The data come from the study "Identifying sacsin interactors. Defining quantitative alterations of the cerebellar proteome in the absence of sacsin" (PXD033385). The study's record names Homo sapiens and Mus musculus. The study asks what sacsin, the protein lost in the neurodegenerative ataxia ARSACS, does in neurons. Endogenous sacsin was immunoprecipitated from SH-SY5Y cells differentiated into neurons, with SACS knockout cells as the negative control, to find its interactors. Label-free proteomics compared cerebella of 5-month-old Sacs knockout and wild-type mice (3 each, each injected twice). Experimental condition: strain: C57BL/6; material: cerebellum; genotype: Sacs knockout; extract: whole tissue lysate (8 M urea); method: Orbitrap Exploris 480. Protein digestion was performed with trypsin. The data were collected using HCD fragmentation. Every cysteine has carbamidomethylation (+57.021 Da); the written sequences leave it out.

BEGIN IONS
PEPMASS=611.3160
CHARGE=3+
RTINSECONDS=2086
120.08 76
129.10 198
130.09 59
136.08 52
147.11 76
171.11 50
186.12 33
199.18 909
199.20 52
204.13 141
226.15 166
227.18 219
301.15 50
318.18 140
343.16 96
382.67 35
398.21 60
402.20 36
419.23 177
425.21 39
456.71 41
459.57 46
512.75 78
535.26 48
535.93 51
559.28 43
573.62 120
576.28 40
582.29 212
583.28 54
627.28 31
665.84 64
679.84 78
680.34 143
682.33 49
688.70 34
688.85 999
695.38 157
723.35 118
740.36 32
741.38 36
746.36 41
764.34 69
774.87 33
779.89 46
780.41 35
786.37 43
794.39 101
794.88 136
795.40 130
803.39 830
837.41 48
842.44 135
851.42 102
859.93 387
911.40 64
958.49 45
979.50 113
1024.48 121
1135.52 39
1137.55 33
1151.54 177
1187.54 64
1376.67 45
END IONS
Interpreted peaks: {"120.08": "imm. F", "129.10": "y1-H2O", "130.09": "y1-NH3", "136.08": "imm. Y", "147.11": "y1", "171.11": "internal LG", "186.12": "y2-H2O", "199.18": "a2", "204.13": "y2", "226.15": "internal PK", "227.18": "b2", "301.15": "y3-NH3", "318.18": "y3", "343.16": "internal LGGD", "402.20": "y4-NH3", "419.23": "y4", "535.26": "internal PKGDH", "535.93": "y15+++", "573.62": "y16+++", "576.28": "y10++", "582.29": "y5", "679.84": "y12-H2O++", "680.34": "y12-NH3++", "682.33": "internal PKGDHF", "688.85": "y12++", "695.38": "y6", "746.36": "y13++", "774.87": "y14++", "794.39": "y15-H2O++", "794.88": "y15-NH3++", "803.39": "y15++", "842.44": "y7", "851.42": "y16-NH3++", "859.93": "y16++", "979.50": "y8", "1151.54": "y10"}
Best match: ILGGDPKGDHFLYTNGK, 99%
PTMs: none | Elemental formula: C83H126N22O25 | Monoisotopic mass: 1830.9264 Da | Precursor error: -0.2 ppm | Matched intensity: 81% | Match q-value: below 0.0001 | Protein match: WD repeat-containing protein 1 (Wdr1, O88342) | Taxon: Mus musculus | Order not fixed by the main ion series: P6-K7, G8-D9